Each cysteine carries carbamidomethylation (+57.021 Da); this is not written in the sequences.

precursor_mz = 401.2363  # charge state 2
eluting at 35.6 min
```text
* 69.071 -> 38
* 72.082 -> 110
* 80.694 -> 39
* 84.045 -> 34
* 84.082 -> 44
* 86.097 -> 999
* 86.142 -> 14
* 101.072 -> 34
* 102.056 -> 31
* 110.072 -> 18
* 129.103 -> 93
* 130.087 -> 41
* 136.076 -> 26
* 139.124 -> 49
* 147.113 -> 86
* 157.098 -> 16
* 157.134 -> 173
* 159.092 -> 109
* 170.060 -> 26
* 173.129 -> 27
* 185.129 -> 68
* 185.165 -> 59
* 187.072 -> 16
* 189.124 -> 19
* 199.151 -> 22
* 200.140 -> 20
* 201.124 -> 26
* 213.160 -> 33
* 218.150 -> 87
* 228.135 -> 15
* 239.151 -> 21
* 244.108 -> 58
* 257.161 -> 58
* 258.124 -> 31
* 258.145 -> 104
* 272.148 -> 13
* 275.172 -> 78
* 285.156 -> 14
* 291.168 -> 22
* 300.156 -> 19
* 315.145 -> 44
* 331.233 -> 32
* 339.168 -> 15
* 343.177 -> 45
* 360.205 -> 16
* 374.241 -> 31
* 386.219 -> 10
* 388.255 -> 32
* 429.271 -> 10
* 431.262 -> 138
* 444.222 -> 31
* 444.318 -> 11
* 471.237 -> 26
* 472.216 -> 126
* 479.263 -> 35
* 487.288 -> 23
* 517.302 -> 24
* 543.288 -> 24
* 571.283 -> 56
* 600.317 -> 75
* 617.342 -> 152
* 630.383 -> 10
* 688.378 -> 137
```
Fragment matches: imm(V) 72.08; imm(Q-NH3) 84.05; imm(K-NH3) 84.08; imm(L/I) 86.10; imm(Q) 101.07; y1-H2O 129.10; y1-NH3 130.09; y1 147.11; internal GV 157.10; a2 157.13; imm(W) 159.09; b2 185.13; internal VQ-CO 200.14; internal VQ 228.14; internal WG 244.11; y2-H2O 257.16; internal AW 258.12; y2-NH3 258.15; y2 275.17; internal GVQ 285.16; internal AWG 315.15; internal WGV 343.18; y3 374.24; y4 431.26; internal WGVQ 471.24; y5-NH3 600.32; y5 617.34; y6 688.38
Peptide candidates: {"IAWGVQK": "99%"}
Elemental formula: C38H60N10O9
Precursor mass error: +4.5 ppm
Share of listed intensity explained: 73%
Bonds covered: 6 of 6
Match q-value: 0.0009
From protein: Lysine--tRNA ligase (lysS, A0AAE6IV12)
Another precursor seems to contribute: GREEVLEGLAK, 3+, precursor 400.89. Ions: y2 218.15; y3 331.23; y4 388.26; b4 472.22; y5 517.30; b5 571.28; y6 630.38

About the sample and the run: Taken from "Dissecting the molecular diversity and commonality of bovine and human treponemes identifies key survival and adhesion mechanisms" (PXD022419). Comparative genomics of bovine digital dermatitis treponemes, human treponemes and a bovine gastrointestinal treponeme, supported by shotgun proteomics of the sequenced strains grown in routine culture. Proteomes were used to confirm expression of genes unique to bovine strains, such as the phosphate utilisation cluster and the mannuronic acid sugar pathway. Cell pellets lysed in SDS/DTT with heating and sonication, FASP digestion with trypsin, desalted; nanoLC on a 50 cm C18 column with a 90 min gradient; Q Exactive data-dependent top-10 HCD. The proteins were cleaved with trypsin. Acquired on Q Exactive.